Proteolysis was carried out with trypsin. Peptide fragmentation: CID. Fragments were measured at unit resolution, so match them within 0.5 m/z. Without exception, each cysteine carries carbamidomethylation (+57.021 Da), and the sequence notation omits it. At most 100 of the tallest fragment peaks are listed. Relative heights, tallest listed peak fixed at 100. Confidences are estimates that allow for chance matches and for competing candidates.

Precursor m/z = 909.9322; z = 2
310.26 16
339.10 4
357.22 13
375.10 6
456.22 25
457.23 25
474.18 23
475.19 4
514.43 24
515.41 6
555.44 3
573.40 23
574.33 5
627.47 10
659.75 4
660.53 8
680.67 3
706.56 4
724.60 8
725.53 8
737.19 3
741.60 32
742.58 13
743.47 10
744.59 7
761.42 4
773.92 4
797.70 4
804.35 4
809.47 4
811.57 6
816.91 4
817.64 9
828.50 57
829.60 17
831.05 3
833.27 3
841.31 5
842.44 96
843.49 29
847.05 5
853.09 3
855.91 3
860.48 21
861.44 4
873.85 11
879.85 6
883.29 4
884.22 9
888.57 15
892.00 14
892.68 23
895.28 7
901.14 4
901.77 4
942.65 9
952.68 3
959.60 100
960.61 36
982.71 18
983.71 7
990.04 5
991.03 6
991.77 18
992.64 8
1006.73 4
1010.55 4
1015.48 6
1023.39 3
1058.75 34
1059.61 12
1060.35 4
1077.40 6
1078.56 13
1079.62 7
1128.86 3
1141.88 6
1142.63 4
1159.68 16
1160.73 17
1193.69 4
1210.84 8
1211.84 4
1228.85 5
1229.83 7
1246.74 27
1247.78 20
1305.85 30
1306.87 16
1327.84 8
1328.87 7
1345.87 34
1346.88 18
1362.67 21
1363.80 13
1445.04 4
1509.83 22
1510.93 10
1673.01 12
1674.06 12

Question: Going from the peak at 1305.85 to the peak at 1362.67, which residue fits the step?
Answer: The gap comes to 56.82. The residue that fits is glycine (G), residue mass 57.02.

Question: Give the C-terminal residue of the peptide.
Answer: K, that is, lysine.

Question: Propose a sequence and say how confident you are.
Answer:
- [+43.0058]-DDTVVSTVMSNLGFYK | 0.90

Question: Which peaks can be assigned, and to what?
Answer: 310.26 = y2, 514.43 = y4, 627.47 = y5, 741.60 = y6, 828.50 = y7, 959.60 = y8, 1058.75 = y9, 1159.68 = y10, 1246.74 = y11, 1345.87 = y12, 1445.04 = y13, 831.05 = y15++, 375.10 = b3, 474.18 = b4, 573.40 = b5, 660.53 = b6, 761.42 = b7, 860.48 = b8, 991.77 = b9, 1078.56 = b10, 1305.85 = b12, 1362.67 = b13, 1509.83 = b14, 1673.01 = b15, 724.60 = y6-NH3, 811.57 = y7-NH3, 942.65 = y8-NH3, 1228.85 = y11-H2O, 1229.83 = y11-NH3, 1327.84 = y12-H2O, 357.22 = b3-H2O, 456.22 = b4-H2O, 555.44 = b5-H2O, 842.44 = b8-H2O, 901.14 = precursor-H2O++, 475.19 = b4 isotope, 515.41 = y4 isotope, 574.33 = b5 isotope, 742.58 = y6 isotope, 829.60 = y7 isotope, 843.49 = b8-H2O isotope, 861.44 = b8 isotope, 960.61 = y8 isotope, 992.64 = b9 isotope, 1059.61 = y9 isotope, 1079.62 = b10 isotope, 1247.78 = y11 isotope, 1306.87 = b12 isotope, 1346.88 = y12 isotope, 1363.80 = b13 isotope, 1510.93 = b14 isotope, 1674.06 = b15 isotope

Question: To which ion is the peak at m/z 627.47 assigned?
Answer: Peak at m/z 627.47, assigned y5: the last 5 residues (LGFYK), charge 1+.